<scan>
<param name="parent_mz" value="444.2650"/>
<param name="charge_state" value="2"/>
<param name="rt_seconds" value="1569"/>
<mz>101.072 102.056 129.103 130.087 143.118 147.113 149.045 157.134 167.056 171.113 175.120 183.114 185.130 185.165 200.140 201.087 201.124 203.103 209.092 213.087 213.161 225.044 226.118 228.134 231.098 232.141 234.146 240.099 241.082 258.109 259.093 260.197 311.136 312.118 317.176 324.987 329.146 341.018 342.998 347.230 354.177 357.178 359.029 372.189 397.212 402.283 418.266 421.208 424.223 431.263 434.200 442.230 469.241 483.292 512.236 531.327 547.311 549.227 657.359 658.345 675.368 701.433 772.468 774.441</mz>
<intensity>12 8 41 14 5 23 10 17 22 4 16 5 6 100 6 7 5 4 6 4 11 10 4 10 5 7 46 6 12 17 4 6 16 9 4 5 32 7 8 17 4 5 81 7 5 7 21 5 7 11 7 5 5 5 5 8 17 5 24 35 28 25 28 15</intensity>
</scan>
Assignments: a(2) = 185.165, y(2) = 234.146, y(1)-H2O = 129.103, y(6)-NH3 = 658.345, int(QEA) = 329.146, y(6) = 675.368, y(6)-H2O = 657.359, y(1) = 147.113, y(4) = 418.266, y(5) = 547.311, y(3) = 347.230, int(QEA-H2O) = 311.136, y(7) = 774.441, y(1)-NH3 = 130.087, imm(Q) = 101.072, b(2) = 213.161, imm(E) = 102.056, int(VQE) = 357.178, int(QEAL) = 442.230, y(4)-NH3(2+) = 201.124
Plausible peptides: {"LVQEALSK": 0.99}
Modifications: none | Chemical formula: C39H70N10O13 | Protein: Proline--tRNA ligase (proS, A0A0B7H3D2) | Protein positions: 568-575 | Order not shown by the fragments: none
Apparently also in the isolation window: IAGLEVKR/2 at m/z 443.28, with y(1) = 175.120, b(2) = 185.130, y(3) = 402.283, y(4) = 531.327, y(6) = 701.433, y(7) = 772.468

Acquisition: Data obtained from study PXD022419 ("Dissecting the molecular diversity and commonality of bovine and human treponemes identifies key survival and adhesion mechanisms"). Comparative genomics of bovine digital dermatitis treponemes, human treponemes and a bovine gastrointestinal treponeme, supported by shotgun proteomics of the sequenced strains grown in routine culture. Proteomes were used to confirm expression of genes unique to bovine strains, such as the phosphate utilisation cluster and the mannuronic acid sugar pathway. Conditions of this sample: material: cell pellet. Peptides were produced with trypsin as the protease. Measured on Q Exactive.